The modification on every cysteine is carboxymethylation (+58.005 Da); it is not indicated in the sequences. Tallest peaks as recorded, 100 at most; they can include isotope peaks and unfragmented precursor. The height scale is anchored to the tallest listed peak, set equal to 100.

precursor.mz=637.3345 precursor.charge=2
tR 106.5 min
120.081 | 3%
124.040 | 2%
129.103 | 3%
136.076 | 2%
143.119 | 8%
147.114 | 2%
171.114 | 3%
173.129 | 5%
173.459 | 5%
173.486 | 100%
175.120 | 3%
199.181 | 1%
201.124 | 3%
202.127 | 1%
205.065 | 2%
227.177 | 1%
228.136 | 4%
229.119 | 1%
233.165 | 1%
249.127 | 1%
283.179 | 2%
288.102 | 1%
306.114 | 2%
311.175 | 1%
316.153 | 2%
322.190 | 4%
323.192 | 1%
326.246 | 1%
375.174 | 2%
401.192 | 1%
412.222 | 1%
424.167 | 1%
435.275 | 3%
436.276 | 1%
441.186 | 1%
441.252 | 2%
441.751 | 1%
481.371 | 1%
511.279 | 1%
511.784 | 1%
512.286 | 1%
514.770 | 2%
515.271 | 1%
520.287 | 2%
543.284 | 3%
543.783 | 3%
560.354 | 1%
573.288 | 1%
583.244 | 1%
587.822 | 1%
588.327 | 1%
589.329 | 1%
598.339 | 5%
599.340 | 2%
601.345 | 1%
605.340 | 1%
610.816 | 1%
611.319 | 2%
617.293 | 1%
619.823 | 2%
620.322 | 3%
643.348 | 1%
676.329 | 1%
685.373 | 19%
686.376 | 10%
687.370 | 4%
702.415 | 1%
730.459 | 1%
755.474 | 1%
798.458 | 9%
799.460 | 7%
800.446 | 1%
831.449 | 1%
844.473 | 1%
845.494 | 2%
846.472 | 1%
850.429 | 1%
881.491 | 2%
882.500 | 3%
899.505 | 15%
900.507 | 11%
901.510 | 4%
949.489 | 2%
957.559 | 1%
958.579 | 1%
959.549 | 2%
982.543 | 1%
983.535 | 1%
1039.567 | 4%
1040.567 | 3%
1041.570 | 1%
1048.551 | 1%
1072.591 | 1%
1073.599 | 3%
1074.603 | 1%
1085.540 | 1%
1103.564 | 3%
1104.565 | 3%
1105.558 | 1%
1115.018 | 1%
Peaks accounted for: y1 +R 175.120; y2 +F 322.190; y3 +L 435.275; y4 +Y 598.339; y5 +S 685.373; y6 +L 798.458; y7 +T 899.505; y9 +GM(+15.99) 1103.564; b2 +GL 171.114; b3 +G 228.136; b4 +M(+15.99) 375.174; y7-H2O 881.491; y7-H2O++ 441.252; y8-CH4SO 982.543; y8-H2O++ 514.770; y9-CH4SO 1039.567; y9-H2O++ 543.284; b4-CH4SO 311.175; b5-CH4SO 412.222; a2 143.119; p-CH4SO++ 605.340; internal-GM(+15.99)T-H2O 288.102; internal-GM(+15.99)T 306.114; imm(F) 120.081; imm(Y) 136.076; y2 M+1 323.192; y3 M+1 436.276; y7-H2O++ M+1 441.751; y8-H2O++ M+1 515.271; y9-H2O++ M+1 543.783; y4 M+1 599.340; y5 M+1 686.376; y6 M+1 799.460; y7-H2O M+1 882.500; y7 M+1 900.507; y7 M+2 901.510; y9-CH4SO M+1 1040.567; y9-CH4SO M+2 1041.570; y9 M+1 1104.565
Peptide candidates: {"GLGM(+15.99)TLSYLFR": 0.99}
Mods: oxidation on M4 | Formula: C58H92N14O16S | Error: +0.6 ppm | Share of listed intensity explained: 44% | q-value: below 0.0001 | Measured neutral mass: 1272.654 Da

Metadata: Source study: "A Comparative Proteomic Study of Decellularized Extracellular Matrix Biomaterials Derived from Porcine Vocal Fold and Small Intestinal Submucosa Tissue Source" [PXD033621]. The sample originates from Sus scrofa. Vocal fold dECM made by NaCl lysis, nuclease and isopropanol washes, then cryomilling. Lysates run as a single stacking gel band, reduced with DTT, alkylated with iodoacetic acid, trypsin digested. Nano-LC C18 3 h gradient, Orbitrap Fusion, HCD top speed. Sample conditions: material: vocal fold; treatment: native (not decellularized). Proteins were proteolysed with trypsin. MS instrument: Orbitrap Fusion.